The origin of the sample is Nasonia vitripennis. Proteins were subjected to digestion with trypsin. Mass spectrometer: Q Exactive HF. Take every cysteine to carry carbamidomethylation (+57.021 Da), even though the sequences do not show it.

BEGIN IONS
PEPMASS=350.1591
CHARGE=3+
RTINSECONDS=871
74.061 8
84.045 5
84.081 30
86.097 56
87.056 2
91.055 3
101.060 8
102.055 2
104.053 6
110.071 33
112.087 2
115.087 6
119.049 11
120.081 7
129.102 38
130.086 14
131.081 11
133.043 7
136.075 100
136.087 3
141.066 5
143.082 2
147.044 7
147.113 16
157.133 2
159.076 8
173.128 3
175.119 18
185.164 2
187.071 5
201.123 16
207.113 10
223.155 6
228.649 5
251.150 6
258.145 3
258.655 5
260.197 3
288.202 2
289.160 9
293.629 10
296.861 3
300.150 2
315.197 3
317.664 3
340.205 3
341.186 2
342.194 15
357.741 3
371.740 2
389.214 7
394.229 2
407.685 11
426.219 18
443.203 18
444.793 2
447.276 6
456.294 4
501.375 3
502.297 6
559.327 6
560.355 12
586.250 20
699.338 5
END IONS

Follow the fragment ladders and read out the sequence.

The precursor ion (m/z 350.1591, charge 3+) has a neutral mass of 1047.455 Da.

y series (read from the C-terminus; start 19.018, water plus a proton):
y1 175.119: +156.101 = R
y2 289.160: +114.041 = N
y3 426.219: +137.059 = H
y4 586.250: +160.031 = C(+57.02)
y5 699.338: +113.088 = L/I
Step from the final y ion to the whole peptide (MH+): 349.12 = perhaps W + Y (order unknown)

Result: [gap 349.12]LCHNR, incomplete where a mass is shown. L is written for L/I.

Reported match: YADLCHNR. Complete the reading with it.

349.12 Da is YAD, whose residues add up to 349.127.
Whole peptide: calculated 1047.456 Da, measured 1047.455.

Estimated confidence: very strong, 99%
Peak assignments:
86.10  imm L/I
87.06  imm N
110.07  imm H
112.09  imm R-NH3
133.04  imm C(cam)
136.08  imm Y
159.08  int AD-CO
175.12  y1
187.07  int AD
207.11  a2
289.16  y2
293.63  y4++
407.69  y6++
426.22  y3
443.20  y7++
586.25  y4
699.34  y5